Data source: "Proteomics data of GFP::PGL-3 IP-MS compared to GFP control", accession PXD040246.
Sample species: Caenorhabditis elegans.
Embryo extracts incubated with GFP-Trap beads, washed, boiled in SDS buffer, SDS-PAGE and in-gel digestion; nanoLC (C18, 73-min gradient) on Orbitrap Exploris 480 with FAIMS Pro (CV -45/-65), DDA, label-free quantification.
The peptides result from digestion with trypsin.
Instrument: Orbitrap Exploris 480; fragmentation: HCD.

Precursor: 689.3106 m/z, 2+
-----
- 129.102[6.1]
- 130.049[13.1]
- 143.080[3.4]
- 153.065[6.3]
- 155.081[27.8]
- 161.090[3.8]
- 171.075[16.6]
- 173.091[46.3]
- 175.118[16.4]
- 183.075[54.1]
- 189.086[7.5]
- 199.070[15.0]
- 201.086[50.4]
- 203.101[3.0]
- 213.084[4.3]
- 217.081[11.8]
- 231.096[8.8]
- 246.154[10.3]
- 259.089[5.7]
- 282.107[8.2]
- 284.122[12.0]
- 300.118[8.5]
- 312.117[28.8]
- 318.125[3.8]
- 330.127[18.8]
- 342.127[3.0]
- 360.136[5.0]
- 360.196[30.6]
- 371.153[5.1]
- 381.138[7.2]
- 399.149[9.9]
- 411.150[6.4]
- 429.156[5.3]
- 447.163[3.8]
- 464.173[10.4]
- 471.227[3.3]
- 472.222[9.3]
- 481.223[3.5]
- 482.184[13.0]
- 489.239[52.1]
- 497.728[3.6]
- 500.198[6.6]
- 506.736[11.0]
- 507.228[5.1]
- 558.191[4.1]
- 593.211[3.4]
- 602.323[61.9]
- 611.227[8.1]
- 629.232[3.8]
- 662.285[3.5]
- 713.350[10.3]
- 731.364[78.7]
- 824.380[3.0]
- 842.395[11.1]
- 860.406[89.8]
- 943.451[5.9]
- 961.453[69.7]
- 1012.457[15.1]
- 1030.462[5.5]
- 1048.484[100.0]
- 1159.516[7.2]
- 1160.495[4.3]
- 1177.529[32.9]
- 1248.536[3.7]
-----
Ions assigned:
175.118 → y1
246.154 → y2
360.196 → y3
489.239 → y4
602.323 → y5
731.364 → y6
860.406 → y7
961.453 → y8
1048.484 → y9
1177.529 → y10
201.086 → b2
330.127 → b3
471.227 → y4-H2O
713.350 → y6-H2O
842.395 → y7-H2O
943.451 → y8-H2O
1159.516 → y10-H2O
1160.495 → y10-NH3
183.075 → b2-H2O
312.117 → b3-H2O
399.149 → b4-H2O
500.198 → b5-H2O
629.232 → b6-H2O
173.091 → a2
161.090 → internal-ST-CO
171.075 → internal-ST-H2O
189.086 → internal-ST
199.070 → internal-ES-H2O
203.101 → internal-TE-CO
213.084 → internal-TE-H2O
217.081 → internal-ES
231.096 → internal-TE
259.089 → internal-EE
342.127 → internal-TEE-H2O
360.136 → internal-TEE
Candidates: {"EAESTEELENAR": "high, 99%"}
Modified residues: none; Molecular formula: C54H88N16O26; Intensity explained: 80%; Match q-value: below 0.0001; Source protein: Structural maintenance of chromosomes protein 1 (him-1, O01789); Residues: 1058-1069; Precursor neutral mass: 1376.607 Da; Residues whose order the peaks leave open: E1-A2